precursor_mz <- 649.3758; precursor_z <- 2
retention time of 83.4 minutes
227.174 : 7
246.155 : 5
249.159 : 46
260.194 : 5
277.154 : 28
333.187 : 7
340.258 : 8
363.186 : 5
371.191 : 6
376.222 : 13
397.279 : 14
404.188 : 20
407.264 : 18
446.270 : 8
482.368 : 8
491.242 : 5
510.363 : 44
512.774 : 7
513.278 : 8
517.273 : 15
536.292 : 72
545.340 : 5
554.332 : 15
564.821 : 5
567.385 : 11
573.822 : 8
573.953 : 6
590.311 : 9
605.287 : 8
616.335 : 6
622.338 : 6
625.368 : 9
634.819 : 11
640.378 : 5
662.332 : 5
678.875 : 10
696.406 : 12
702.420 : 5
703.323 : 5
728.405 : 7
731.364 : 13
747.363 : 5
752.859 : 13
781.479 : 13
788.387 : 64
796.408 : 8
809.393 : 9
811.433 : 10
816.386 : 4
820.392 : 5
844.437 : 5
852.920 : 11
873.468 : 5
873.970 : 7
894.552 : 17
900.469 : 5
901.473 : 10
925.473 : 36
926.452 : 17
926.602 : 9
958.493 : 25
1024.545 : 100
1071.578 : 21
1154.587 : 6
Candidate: LILGLGDVLNDR, 0.50; alternatively IILGLGDVLNDR, 0.50
Neutral mass: 1296.737 Da
Labelled peaks, assuming the first:
227.174	b2
340.258	b3
397.279	b4
404.188	y3
482.368	a5
510.363	b5
517.273	y4
536.292	y10^2
567.385	b6
616.335	y5
731.364	y6
781.479	b8
788.387	y7
901.473	y8
958.493	y9
1071.578	y10

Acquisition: The protease here was trypsin. Instrument: LTQ Orbitrap Velos; fragmentation: CID.